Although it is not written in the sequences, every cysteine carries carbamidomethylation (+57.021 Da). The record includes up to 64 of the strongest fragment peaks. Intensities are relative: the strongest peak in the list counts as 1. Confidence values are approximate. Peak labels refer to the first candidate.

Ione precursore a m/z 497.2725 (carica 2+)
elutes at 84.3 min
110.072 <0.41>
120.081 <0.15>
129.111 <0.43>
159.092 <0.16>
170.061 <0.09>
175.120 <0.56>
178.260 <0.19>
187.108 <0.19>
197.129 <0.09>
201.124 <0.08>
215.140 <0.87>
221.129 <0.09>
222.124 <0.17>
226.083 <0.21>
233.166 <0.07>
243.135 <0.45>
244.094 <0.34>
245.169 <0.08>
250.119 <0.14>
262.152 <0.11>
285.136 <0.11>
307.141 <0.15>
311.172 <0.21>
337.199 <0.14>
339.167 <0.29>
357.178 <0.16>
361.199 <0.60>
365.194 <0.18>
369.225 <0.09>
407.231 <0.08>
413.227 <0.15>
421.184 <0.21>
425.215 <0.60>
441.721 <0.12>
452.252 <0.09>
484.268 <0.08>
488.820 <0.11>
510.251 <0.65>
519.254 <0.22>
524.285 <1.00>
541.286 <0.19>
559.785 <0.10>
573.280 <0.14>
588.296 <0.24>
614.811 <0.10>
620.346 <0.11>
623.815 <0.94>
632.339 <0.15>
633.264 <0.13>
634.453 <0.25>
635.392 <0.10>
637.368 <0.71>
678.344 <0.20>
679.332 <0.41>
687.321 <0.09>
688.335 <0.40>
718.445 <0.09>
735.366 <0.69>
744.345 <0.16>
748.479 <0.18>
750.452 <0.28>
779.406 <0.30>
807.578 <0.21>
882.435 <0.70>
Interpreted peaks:
| m/z | ion |
|---|---|
| 175.120 | y1 |
| 262.152 | y2 |
| 425.215 | y3 |
| 524.285 | y4 |
| 637.368 | y5 |
| 750.452 | y6 |
| 244.094 | b2 |
| 357.178 | b3 |
| 620.346 | y5-NH3 |
| 226.083 | b2-H2O |
| 339.167 | b3-H2O |
| 452.252 | b4-H2O |
Best hit: ENLLVYSR (99%)
Mods: none; Monoisotopic mass: 992.5291 Da; Error: +1.4 ppm; Matched intensity: 26%; Bond coverage: 6 of 7; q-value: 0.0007; From protein: Nod factor export ATP-binding protein I (nodI, Q8KLG1); Location: 109-116; Stretches of unproven order: E1-N2

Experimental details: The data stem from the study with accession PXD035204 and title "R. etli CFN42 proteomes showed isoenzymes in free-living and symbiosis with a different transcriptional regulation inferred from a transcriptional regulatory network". The sample material stems from Rhizobium etli CFN 42. The protease used was trypsin. Acquisition details: instrument LTQ, fragmentation HCD.